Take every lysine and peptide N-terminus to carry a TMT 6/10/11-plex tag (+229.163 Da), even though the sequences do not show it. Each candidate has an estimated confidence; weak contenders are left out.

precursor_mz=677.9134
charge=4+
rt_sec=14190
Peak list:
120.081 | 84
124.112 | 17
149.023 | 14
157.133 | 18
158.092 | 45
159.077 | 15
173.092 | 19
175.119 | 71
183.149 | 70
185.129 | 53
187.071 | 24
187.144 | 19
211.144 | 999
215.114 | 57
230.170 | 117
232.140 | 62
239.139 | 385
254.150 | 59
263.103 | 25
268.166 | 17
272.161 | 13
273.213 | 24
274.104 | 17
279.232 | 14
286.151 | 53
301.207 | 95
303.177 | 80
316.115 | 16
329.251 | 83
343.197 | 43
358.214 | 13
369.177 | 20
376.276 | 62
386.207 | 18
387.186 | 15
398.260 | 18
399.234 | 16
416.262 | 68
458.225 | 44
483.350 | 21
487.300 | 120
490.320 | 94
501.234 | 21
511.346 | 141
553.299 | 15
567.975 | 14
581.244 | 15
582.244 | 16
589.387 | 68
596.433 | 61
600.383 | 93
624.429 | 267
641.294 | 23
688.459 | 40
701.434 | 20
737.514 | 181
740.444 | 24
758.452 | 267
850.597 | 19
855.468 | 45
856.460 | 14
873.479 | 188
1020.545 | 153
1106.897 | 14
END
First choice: APLLIIAEDVTGEALATLVVNK
Certainty: 90%
Molecular formula: C118[13C]8H216N26[15N]2O36
Mass error: +3.8 ppm
Backbone bonds with an ion: 10 of 21
Observed mass: 2707.624 Da
Marked peaks: 376.276: y1 | 490.320: y2 | 589.387: y3 | 688.459: y4 | 301.207: b1 | 398.260: b2 | 511.346: b3 | 624.429: b4 | 737.514: b5 | 850.597: b6 | 273.213: a1 | 483.350: a3 | 596.433: a4 | 316.115: internal AED | 387.186: internal VTGE | 230.170: whole tag

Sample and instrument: Sample organism: Arabidopsis thaliana. Sample conditions: material: leaf thylakoid membrane; extract: phosphopeptides (Fe3+-NTA IMAC enrichment); fraction: 03. Digestion: trypsin. Data acquired on Q Exactive.